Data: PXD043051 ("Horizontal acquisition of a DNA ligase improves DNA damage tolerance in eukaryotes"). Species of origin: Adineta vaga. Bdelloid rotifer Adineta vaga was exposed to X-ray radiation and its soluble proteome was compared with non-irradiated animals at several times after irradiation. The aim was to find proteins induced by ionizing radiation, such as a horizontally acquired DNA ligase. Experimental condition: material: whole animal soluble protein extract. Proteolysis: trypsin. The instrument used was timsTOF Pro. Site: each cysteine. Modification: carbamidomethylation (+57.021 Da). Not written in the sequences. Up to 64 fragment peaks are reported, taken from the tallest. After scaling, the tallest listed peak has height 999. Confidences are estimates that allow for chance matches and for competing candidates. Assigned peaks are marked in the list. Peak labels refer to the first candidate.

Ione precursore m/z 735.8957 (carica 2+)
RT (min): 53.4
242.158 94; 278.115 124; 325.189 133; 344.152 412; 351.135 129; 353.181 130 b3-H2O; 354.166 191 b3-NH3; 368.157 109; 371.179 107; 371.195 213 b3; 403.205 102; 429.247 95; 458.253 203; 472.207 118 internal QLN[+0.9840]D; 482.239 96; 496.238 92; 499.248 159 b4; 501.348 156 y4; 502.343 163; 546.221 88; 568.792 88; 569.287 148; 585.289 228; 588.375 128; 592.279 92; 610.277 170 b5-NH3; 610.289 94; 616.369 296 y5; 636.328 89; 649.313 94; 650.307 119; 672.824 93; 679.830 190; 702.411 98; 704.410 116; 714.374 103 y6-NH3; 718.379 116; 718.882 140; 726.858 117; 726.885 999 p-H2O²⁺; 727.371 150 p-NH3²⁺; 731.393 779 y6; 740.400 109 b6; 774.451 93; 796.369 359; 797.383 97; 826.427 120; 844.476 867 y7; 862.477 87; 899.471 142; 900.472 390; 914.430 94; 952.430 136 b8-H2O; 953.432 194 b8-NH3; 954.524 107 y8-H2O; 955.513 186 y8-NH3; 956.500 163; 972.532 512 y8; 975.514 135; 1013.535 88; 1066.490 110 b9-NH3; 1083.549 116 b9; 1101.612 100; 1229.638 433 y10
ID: QLEQQLN[+0.9840]DLQIK (0.50); or QLEQQLN[+0.9840]DIQIK (0.50)
The I/L forms fit the peaks equally well.